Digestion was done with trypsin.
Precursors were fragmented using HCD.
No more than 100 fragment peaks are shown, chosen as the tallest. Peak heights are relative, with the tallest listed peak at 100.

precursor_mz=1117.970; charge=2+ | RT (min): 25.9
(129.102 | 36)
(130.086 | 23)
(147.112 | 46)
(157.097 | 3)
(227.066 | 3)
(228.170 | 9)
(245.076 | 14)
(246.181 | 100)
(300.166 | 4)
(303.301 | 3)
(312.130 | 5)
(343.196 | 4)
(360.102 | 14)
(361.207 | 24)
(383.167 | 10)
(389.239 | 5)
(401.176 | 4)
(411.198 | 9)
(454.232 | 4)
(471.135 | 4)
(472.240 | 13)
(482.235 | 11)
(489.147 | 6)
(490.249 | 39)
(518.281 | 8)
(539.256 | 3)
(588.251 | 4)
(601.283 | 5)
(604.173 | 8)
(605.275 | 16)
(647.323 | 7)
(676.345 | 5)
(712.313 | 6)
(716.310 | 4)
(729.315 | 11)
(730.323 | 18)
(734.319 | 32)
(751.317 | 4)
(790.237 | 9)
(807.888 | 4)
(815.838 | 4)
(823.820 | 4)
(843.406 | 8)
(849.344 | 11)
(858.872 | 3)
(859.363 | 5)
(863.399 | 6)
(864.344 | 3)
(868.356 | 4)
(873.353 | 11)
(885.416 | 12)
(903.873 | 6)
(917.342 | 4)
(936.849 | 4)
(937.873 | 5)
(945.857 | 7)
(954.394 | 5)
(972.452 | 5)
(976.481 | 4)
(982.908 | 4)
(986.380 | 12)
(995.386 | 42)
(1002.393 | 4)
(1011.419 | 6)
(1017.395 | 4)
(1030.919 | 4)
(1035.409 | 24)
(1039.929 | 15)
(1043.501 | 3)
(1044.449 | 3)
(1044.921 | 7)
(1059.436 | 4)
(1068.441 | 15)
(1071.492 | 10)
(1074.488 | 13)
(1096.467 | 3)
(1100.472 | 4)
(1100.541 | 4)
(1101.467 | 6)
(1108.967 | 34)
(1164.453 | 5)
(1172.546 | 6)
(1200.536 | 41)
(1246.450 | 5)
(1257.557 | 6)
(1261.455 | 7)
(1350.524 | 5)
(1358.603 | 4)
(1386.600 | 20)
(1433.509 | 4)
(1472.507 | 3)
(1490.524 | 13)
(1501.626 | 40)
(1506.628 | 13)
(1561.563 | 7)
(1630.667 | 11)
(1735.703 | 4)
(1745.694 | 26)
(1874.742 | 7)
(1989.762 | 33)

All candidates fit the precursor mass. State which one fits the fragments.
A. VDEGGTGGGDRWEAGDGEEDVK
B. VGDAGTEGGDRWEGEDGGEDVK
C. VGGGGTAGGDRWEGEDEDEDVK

VGGGGTAGGDRWEGEDEDEDVK (C).

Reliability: firm, 99%
Matched peaks:
- y1 +K, 147.112
- y2 +V, 246.181
- y3 +D, 361.207
- y4 +E, 490.249
- y5 +D, 605.275
- y6 +E, 734.319
- y7 +D, 849.344
- y9 +GE, 1035.409
- y10 +E, 1164.453
- y11 +W, 1350.524
- y12 +R, 1506.628
- y15 +GGD, 1735.703
- y15++, 868.356
- y16++ +A, 903.873
- y17++ +T, 954.394
- y18++ +G, 982.908
- y19++ +G, 1011.419
- y20++ +G, 1039.929
- y21++ +G, 1068.441
- b2 +VG, 157.097
- b10, 729.315
- b11 +R, 885.416
- b12 +W, 1071.492
- b13 +E, 1200.536
- b14 +G, 1257.557
- b15 +E, 1386.600
- b16 +D, 1501.626
- b16++, 751.317
- b17 +E, 1630.667
- b17++, 815.838
- b18 +D, 1745.694
- b18++, 873.353
- b19 +E, 1874.742
- b19++, 937.873
- b20 +D, 1989.762
- b20++, 995.386
- b21++ +V, 1044.921
- y1-NH3, 130.086
- y2-H2O, 228.170
- y3-H2O, 343.196
- y4-H2O, 472.240
- y5-NH3, 588.251
- y6-H2O, 716.310
- y9-H2O, 1017.395
- y20-H2O++, 1030.919
- y21-H2O++, 1059.436
- b6-H2O, 411.198
- b7-H2O, 482.235
- b8-H2O, 539.256
- b18-H2O++, 864.344
- b20-H2O++, 986.380
- a2, 129.102
- a12, 1043.501
- a13, 1172.546
- a15, 1358.603
- p-H2O++, 1108.967
- internal ED-H2O, 227.066
- internal ED, 245.076
- internal DED, 360.102
- internal EDED, 489.147